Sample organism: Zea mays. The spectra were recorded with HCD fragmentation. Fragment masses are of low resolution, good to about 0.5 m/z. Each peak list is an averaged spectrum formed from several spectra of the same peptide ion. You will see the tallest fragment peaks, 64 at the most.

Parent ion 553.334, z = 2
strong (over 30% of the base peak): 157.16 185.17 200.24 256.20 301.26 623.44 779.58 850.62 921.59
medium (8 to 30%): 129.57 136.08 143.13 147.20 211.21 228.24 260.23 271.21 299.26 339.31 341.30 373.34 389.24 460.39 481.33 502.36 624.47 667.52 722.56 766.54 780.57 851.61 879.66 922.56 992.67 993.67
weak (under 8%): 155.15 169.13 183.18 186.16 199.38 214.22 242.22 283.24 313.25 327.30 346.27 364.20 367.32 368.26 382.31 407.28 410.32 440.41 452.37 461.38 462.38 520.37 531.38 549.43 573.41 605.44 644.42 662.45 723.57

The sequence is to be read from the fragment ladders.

At charge 2+, a precursor m/z of 553.334 gives a neutral mass of 1104.653 Da.

y ladder, read from the C-terminal end, beginning with water plus a proton (19.018):
y1 147.20: +128.18 = K/Q
y2 260.23: +113.03 = L/I
y3 373.34: +113.11 = L/I
y4 460.39: +87.05 = S
y5 623.44: +163.05 = Y
y6 722.56: +99.12 = V
y7 779.58: +57.02 = G
y8 850.62: +71.04 = A
y9 921.59: +70.97 = A
y10 992.67: +71.08 = A
Interval from the last y ion to the full peptide (MH+): 112.99 = L/I

b ions: N-terminus first, starting mass one proton (1.007):
b2 185.17: +184.16 = a gap (could be A + L/I, or P + S, in either order)
b3 256.20: +71.03 = A
b4 327.30: +71.10 = A

The spectrum is assigned to LAAAGVYSILK, calculated mass 1104.654 Da. Note that the steps do not separate L from I or K from Q.

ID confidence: 99%
Fragment assignments: 136.08 [immonium Y]; 147.20 [y1]; 157.16 [a2]; 185.17 [b2]; 228.24 [a3]; 242.22 [y2-H2O]; 256.20 [b3]; 260.23 [y2]; 299.26 [a4]; 327.30 [b4]; 373.34 [y3]; 460.39 [y4]; 605.44 [y5-H2O]; 623.44 [y5]; 624.47 [y5 isotope]; 722.56 [y6]; 723.57 [y6 isotope]; 779.58 [y7]; 780.57 [y7 isotope]; 850.62 [y8]; 851.61 [y8 isotope]; 921.59 [y9]; 922.56 [y9 isotope]; 992.67 [y10]; 993.67 [y10 isotope]